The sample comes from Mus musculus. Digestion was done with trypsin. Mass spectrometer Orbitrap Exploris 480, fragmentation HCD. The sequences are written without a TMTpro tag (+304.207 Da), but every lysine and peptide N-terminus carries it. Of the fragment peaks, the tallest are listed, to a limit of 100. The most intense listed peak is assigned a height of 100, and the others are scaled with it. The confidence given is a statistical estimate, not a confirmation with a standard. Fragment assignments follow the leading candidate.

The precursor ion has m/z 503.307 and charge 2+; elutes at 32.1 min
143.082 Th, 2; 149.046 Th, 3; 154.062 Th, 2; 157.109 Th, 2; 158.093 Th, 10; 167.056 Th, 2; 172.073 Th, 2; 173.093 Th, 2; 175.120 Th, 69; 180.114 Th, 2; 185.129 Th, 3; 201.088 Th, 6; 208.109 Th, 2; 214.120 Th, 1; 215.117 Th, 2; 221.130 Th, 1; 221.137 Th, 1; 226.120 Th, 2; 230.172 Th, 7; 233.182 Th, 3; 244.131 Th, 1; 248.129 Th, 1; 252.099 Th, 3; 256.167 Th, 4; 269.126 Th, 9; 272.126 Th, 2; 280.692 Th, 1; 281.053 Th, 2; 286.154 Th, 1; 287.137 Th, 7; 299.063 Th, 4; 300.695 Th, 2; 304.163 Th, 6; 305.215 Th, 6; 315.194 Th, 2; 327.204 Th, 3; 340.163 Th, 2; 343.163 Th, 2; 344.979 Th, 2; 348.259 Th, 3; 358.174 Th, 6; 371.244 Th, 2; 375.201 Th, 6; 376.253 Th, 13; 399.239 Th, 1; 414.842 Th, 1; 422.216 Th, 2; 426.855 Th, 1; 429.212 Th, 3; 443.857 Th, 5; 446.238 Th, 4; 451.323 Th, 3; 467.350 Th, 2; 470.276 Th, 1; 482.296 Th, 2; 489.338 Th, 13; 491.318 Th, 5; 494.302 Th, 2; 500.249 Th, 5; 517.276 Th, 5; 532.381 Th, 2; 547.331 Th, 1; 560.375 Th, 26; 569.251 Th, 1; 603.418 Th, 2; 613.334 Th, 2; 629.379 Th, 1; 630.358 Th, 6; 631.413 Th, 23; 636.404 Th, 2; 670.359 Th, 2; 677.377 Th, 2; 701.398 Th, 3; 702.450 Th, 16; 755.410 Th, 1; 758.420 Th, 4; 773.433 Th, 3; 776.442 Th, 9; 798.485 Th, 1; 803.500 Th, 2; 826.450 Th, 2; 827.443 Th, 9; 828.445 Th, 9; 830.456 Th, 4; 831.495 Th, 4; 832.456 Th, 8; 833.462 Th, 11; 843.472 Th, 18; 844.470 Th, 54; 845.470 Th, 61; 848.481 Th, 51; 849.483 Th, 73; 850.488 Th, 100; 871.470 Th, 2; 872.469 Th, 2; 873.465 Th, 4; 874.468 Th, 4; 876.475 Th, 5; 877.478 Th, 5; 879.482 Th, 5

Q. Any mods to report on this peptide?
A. No modifications to list.

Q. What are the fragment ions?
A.
| m/z | ion |
|---|---|
| 175.120 | y1 +R |
| 304.163 | y2 +E |
| 375.201 | y3 +A |
| 446.238 | y4 +A |
| 517.276 | y5 +A |
| 630.358 | y6 +L |
| 376.253 | b1 +A |
| 489.338 | b2 +L |
| 560.375 | b3 +A |
| 631.413 | b4 +A |
| 702.450 | b5 +A |
| 831.495 | b6 +E |
| 157.109 | y1-H2O |
| 158.093 | y1-NH3 |
| 286.154 | y2-H2O |
| 287.137 | y2-NH3 |
| 358.174 | y3-NH3 |
| 429.212 | y4-NH3 |
| 500.249 | y5-NH3 |
| 613.334 | y6-NH3 |
| 348.259 | a1 |
| 532.381 | a3 |
| 603.418 | a4 |
| 803.500 | a6 |
| 494.302 | prec-H2O^2 |
| 214.120 | int AAA |
| 256.167 | int LAA |
| 272.126 | int AAE |
| 327.204 | int LAAA |
| 343.163 | int AAAE |
| 305.215 | intact tag |

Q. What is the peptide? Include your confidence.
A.
1. ALAAAER (prob. 99%)

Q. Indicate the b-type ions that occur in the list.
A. b1, b2, b3, b4, b5 and b6.

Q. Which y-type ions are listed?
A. y1, y2, y3, y4, y5 and y6.

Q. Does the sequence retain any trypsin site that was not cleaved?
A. The peptide contains none.